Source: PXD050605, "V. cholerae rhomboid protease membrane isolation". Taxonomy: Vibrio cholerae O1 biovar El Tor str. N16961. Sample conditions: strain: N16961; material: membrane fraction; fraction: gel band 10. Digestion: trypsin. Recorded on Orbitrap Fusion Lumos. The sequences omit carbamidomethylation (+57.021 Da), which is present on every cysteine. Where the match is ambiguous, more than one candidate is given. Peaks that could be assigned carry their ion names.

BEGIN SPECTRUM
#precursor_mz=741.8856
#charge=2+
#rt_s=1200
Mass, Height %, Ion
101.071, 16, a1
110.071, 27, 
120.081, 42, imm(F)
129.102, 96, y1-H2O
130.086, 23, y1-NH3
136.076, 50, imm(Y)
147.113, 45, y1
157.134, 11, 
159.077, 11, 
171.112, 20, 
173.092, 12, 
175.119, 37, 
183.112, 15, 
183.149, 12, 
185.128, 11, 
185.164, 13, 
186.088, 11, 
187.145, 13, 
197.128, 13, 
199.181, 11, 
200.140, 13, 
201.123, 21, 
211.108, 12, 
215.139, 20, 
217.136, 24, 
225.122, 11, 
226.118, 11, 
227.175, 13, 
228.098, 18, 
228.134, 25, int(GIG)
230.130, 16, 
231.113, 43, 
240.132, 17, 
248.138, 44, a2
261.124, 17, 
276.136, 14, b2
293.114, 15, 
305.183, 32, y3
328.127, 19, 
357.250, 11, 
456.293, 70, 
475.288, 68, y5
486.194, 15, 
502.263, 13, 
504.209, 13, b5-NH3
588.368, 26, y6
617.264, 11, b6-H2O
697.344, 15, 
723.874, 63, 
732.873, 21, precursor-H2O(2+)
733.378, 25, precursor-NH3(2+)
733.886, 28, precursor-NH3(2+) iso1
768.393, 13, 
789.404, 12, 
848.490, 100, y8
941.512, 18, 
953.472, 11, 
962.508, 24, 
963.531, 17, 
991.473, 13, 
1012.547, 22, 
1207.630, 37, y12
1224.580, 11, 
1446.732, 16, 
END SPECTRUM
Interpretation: QFSGTNPYIGIGTK [90%]
Modified residues: none | Elemental formula: C67H103N17O21 | Precursor error: +3.5 ppm | Bonds covered: 6 of 13 | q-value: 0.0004 | Measured neutral mass: 1481.757 Da | Residues whose order the peaks leave open: Q1-F2, S3-N6, P7-Y8, G10-I11, G12-T13